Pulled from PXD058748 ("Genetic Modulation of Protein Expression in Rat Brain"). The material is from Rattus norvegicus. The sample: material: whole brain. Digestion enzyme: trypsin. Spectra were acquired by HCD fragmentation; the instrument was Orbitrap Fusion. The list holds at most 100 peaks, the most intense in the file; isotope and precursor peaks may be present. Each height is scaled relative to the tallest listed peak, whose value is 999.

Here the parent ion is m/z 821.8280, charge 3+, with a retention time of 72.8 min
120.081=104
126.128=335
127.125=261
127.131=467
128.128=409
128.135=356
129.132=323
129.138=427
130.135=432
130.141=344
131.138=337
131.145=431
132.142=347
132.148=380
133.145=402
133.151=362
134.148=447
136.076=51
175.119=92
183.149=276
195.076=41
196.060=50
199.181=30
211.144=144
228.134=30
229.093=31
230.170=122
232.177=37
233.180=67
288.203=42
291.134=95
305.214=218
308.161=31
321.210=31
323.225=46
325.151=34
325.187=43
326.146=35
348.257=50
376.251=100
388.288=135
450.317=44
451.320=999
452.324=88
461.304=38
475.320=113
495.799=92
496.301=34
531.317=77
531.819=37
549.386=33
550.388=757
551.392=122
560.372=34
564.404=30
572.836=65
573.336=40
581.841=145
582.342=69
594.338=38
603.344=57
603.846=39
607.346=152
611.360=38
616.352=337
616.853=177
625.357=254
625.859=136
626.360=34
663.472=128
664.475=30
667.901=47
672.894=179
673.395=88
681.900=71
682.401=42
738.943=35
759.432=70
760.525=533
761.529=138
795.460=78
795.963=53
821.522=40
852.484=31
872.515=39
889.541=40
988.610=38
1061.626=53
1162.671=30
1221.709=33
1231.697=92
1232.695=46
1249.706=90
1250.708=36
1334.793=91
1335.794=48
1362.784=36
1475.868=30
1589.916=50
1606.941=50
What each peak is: 126.128 reporter ion | 127.125 reporter ion | 127.131 reporter ion | 128.128 reporter ion | 128.135 reporter ion | 129.132 reporter ion | 129.138 reporter ion | 130.135 reporter ion | 130.141 reporter ion | 131.138 reporter ion | 131.145 reporter ion | 132.142 reporter ion | 132.148 reporter ion | 133.145 reporter ion | 133.151 reporter ion | 134.148 reporter ion | 183.149 int PI-28 | 211.144 int PI | 228.134 int LN | 229.093 int NN | 305.214 cleaved tag | 325.187 int NPI | 326.146 int NNP | 451.320 y(1) | 452.324 y(1) iso1 | 495.799 b(6)^2 | 496.301 b(6)^2 iso1 | 531.317 b(7)^2 | 531.819 b(7)^2 iso1 | 550.388 y(2) | 551.392 y(2) iso1 | 572.836 b(8)-18^2 | 573.336 b(8)-18^2 iso1 | 581.841 b(8)^2 | 582.342 b(8)^2 iso1 | 616.352 b(9)-18^2 | 616.853 b(9)-18^2 iso1 | 625.357 b(9)^2 | 625.859 b(9)^2 iso1 | 626.360 b(9)^2 iso2 | 663.472 y(3) | 664.475 y(3) iso1 | 672.894 b(10)-18^2 | 673.395 b(10)-18^2 iso1 | 681.900 b(10)^2 | 682.401 b(10)^2 iso1 | 759.432 b(4)-17 | 760.525 y(4) | 761.529 y(4) iso1 | 795.460 b(12)^2 | 795.963 b(12)^2 iso1 | 852.484 b(13)^2 | 872.515 b(5)-17 | 889.541 b(5) | 988.610 y(6) | 1061.626 b(7) | 1162.671 b(8) | 1221.709 a(9) | 1231.697 b(9)-18 | 1232.695 b(9)-18 iso1 | 1249.706 b(9) | 1250.708 b(9) iso1 | 1334.793 a(10) | 1335.794 a(10) iso1 | 1362.784 b(10) | 1475.868 b(11) | 1589.916 b(12)
Shortlist:
  [TMTpro]-RESVLTATSILNNPIVK[TMTpro] (confidence 99%)
Modified residues: a TMTpro tag on the N-terminus and a TMTpro tag on K17 | Monoisotopic mass: 2462.4718 Da | Mass error: -3.9 ppm | Intensity explained: 87% | Cleavages seen: 12 of 16 | Precursor neutral mass: 2462.462 Da | Order not fixed by the main ion series: R1-L5